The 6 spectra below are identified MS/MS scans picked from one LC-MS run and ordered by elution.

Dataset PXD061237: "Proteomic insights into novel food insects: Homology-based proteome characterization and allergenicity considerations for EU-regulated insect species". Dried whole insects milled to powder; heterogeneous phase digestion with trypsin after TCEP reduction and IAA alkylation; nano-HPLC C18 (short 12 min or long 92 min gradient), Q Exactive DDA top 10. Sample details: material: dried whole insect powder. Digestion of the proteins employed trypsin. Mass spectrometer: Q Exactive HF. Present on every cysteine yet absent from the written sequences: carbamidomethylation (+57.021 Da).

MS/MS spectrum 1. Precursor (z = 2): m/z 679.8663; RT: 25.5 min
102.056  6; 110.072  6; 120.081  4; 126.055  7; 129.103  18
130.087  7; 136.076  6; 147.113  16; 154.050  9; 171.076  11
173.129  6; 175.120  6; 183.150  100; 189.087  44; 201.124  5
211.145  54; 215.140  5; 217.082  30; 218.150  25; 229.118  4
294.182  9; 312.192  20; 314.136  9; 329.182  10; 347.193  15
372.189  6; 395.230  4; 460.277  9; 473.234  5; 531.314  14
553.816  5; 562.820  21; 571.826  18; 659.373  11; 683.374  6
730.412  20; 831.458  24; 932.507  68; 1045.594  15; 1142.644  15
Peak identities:
ion	m/z
PL-CO internal	183.150
y9	932.507
PL internal	211.145
a2	189.087
b2	217.082
y2	218.150
y8	831.458
y11-H2O^2	562.820
PLT internal	312.192
y7	730.412
y1-H2O	129.103
y11^2	571.826
y1	147.113
y11	1142.644
y3	347.193
y10	1045.594
y5	531.314
y6	659.373
y3-H2O	329.182
b3	314.136
y4	460.277
PLT-H2O internal	294.182
y1-NH3	130.087
E immonium	102.056
TAQA internal	372.189
y2-NH3	201.124
LT internal	215.140
Sequence: SEPLTTAQAIEAK [0.99]
Theoretical neutral mass: 1357.7089 Da | Explained intensity: 88% | Order taken from the database: S1-E2

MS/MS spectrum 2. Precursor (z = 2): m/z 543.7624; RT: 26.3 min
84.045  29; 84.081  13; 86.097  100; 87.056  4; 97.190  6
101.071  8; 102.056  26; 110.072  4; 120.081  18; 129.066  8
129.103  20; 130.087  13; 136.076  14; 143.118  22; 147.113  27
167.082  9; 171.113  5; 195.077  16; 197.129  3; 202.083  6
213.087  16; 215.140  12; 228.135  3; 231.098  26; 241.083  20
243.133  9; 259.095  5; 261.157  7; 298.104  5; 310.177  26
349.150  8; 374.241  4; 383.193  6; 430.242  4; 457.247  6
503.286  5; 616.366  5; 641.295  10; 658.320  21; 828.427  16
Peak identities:
ion	m/z
L/I immonium	86.097
E-H2O immonium	84.045
y1	147.113
y2	310.177
a2	231.098
a1	102.056
GL-CO internal	143.118
y5	658.320
y1-H2O	129.103
b2-H2O	241.083
F immonium	120.081
y7	828.427
Y immonium	136.076
y1-NH3	130.087
K-NH3 immonium	84.081
y5-NH3	641.295
NSF internal	349.150
y3	457.247
NS internal	202.083
b3-H2O	298.104
b2	259.095
GL internal	171.113
N immonium	87.056
LN internal	228.135
Sequence: EEGLNSFYK [0.99]
Theoretical neutral mass: 1085.5029 Da | Explained intensity: 78% | Order taken from the database: G3-L4, N5-S6

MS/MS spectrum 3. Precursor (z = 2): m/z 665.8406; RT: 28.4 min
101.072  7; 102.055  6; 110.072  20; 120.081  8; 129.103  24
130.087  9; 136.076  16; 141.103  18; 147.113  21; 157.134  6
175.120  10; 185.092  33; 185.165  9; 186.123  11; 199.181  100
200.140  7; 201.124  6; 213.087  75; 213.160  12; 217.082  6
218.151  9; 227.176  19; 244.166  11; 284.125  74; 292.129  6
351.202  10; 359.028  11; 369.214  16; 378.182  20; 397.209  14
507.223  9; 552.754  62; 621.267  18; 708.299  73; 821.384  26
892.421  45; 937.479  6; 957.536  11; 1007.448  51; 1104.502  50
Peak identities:
ion	m/z
a2	199.181
PD internal	213.087
PDA internal	284.125
y6	708.299
y10^2	552.754
y9	1007.448
y10	1104.502
y8	892.421
PD-CO internal	185.092
y7	821.384
y1-H2O	129.103
y1	147.113
y3	378.182
b2	227.176
y5	621.267
IPDA internal	397.209
y1-NH3	130.087
y2	218.151
y4	507.223
y2-H2O	200.140
y2-NH3	201.124
E immonium	102.055
Sequence: LIPDALSNECAK [0.99]
Theoretical neutral mass: 1329.6599 Da | Explained intensity: 80% | Order taken from the database: none

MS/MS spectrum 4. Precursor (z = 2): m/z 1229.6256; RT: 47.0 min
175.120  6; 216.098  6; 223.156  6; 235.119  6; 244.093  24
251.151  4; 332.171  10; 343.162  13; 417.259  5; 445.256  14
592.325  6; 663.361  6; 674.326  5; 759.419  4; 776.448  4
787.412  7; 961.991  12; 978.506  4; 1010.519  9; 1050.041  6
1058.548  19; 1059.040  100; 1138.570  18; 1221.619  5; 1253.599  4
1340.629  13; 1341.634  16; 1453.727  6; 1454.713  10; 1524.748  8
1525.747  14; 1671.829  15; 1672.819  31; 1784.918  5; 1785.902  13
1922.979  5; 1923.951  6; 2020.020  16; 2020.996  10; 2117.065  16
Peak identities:
ion	m/z
y15 isotope	1672.819
b2	244.093
y19^2	1058.548
y10	1138.570
y12 isotope	1341.634
y15	1671.829
y14 isotope	1525.747
PPHI internal	445.256
y12	1340.629
b3	343.162
PPH internal	332.171
y8	1010.519
y14	1524.748
b7	787.412
y13	1453.727
a2	216.098
y19-NH3^2	1050.041
PPHIF internal	592.325
y1	175.120
PPHIFA internal	663.361
y16	1784.918
b6	674.326
a7	759.419
y11	1253.599
Sequence: NEVPPHIFAISDGAYVNMLTNR [0.99]
Theoretical neutral mass: 2457.2111 Da | Explained intensity: 54% | Order taken from the database: N1-E2, P4-H6, G13-A14, Y15-N21

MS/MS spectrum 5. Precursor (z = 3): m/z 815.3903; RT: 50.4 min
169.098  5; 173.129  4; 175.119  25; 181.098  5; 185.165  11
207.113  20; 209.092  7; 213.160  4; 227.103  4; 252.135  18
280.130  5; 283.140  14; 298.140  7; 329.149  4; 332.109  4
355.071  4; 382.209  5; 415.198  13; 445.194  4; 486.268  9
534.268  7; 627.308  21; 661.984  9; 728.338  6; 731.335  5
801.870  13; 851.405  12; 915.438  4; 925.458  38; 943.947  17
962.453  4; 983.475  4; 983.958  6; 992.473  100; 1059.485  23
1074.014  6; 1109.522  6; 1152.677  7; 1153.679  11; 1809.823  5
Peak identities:
ion	m/z
y17^2	992.473
y7	925.458
y1	175.119
b10-NH3	1059.485
y10^2	627.308
y16^2	943.947
PGQ internal	283.140
y13^2	801.870
y14^2	851.405
b3	298.140
y4	534.268
b2-H2O	209.092
y18^2	1074.014
y17-NH3^2	983.958
y19^2	1109.522
y12^2	728.338
PA internal	169.098
PGQV internal	382.209
b3-H2O	280.130
y17-H2O^2	983.475
y15^2	915.438
b2	227.103
Sequence: EPAYPGQVFSDGRDPFFPFDR [0.99]
Theoretical neutral mass: 2443.1233 Da | Explained intensity: 70% | Order taken from the database: E1-P2, S10-D11, G12-D14, P15-F17, P18-D20

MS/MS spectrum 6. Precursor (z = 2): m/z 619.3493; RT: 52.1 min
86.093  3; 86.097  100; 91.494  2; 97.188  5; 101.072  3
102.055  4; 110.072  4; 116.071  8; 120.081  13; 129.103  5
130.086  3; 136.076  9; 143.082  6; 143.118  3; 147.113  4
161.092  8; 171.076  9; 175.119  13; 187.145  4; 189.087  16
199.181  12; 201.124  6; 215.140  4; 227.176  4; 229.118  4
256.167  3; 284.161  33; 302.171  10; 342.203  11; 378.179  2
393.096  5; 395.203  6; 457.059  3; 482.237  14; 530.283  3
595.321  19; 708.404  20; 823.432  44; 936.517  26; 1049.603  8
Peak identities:
ion	m/z
L/I immonium	86.097
y7	823.432
b3-H2O	284.161
y8	936.517
y6	708.404
y5	595.321
b2	189.087
y4	482.237
y1	175.119
LL-CO internal	199.181
LLD internal	342.203
b3	302.171
b2-H2O	171.076
Y immonium	136.076
a2	161.092
y9	1049.603
y3	395.203
LS internal	201.124
LL internal	227.176
LD internal	229.118
TL-CO internal	187.145
TL internal	215.140
b5	530.283
y3-NH3	378.179
Sequence: STLLDILSGYR [0.99]
Theoretical neutral mass: 1236.6714 Da | Explained intensity: 84% | Order taken from the database: S1-T2, G9-Y10